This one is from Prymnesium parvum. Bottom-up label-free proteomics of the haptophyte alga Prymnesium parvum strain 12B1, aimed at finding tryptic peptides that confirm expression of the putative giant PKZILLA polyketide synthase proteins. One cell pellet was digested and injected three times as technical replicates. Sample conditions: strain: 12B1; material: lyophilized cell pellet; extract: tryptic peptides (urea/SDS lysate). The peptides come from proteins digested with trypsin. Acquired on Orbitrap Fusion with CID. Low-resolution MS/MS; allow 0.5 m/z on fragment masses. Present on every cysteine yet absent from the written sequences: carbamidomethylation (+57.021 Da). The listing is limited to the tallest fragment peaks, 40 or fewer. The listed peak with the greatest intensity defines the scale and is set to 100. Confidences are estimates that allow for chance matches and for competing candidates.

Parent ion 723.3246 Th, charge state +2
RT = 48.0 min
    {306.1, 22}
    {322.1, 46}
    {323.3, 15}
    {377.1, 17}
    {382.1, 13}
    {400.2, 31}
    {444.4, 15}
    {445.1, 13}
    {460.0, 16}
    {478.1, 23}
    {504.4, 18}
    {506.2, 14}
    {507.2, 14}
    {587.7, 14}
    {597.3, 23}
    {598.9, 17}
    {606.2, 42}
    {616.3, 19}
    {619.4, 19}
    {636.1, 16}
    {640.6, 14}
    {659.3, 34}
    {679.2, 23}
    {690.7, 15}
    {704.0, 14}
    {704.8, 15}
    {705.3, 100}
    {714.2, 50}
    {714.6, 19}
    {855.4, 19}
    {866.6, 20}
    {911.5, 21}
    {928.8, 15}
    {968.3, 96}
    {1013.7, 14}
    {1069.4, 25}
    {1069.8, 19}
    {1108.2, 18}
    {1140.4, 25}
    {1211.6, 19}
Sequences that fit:
#1 YAAATGCNGELYR	99%
Molecular formula: C61H92N18O21S
Monoisotopic mass: 1444.6405 Da
Matched intensity: 38%
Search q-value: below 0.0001
Protein match: PPIase cyclophilin-type domain-containing protein (AB1Y20_003903, A0AB34J874)
Position in protein: 137-149
Species: Prymnesium parvum
Observed mass: 1444.635 Da
Ions assigned:
- 306.1: b3+
- 377.1: b4+
- 460.0: b5-H2O+
- 478.1: b5+
- 606.2: y11++
- 714.2: precursor-H2O++
- 911.5: y7+
- 968.3: y8+
- 1069.4: y9+
- 1108.2: b11+
- 1140.4: y10+
- 1211.6: y11+